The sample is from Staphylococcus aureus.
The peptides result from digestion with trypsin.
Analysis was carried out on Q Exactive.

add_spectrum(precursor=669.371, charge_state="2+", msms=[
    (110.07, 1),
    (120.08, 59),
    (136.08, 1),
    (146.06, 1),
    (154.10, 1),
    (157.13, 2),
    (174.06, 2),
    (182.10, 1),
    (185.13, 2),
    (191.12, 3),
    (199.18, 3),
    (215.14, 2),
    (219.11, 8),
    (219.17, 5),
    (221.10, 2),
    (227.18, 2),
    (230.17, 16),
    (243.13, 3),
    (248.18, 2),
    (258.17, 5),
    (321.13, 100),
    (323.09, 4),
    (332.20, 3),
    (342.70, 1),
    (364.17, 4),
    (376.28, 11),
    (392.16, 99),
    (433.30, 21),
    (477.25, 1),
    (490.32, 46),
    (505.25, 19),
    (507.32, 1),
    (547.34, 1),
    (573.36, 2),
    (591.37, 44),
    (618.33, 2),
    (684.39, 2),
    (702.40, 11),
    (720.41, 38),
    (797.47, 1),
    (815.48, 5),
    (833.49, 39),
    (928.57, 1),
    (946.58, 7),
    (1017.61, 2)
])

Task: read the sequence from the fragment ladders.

The precursor at m/z 669.371, charge 2+, has a neutral mass of 1336.727 Da.

The y ions, taken from the C-terminus, build up from water plus a proton (19.018):
y1 376.28: +357.26 = K(+229.16)
y2 433.30: +57.02 = G
y3 490.32: +57.02 = G
y4 591.37: +101.05 = T
y5 720.41: +129.04 = E
y6 833.49: +113.08 = L/I
y7 946.58: +113.09 = L/I
y8 1017.61: +71.03 = A
From: last y ion; to: whole peptide (MH+); difference: 320.12 = a gap of unknown composition

b series, read from the N-terminus, starting from a proton (1.007):
b1 174.06: +173.05 = M with the terminal +42.01
b2 321.13: +147.07 = F
b3 392.16: +71.03 = A
b4 505.25: +113.09 = L/I
b5 618.33: +113.08 = L/I

Peptide match [Acetyl]-MFAIIETGGK[TMT6plex]; calc. mass 1336.726 Da. Caveat: nothing in these steps tells L from I.

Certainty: firm
Identified fragments:
120.08	imm F
146.06	a1
157.13	int(AI-CO)
174.06	b1
185.13	int(AI)
191.12	int(FA-CO)
199.18	int(II-CO)
215.14	int(IE-CO)
219.11	int(FA)
227.18	int(II)
230.17	whole tag
243.13	int(IE)
321.13	b2
332.20	int(FAI)
364.17	a3
376.28	y1
392.16	b3
433.30	y2
477.25	a4
490.32	y3
505.25	b4
573.36	y4-H2O
591.37	y4
618.33	b5
702.40	y5-H2O
720.41	y5
815.48	y6-H2O
833.49	y6
928.57	y7-H2O
946.58	y7
1017.61	y8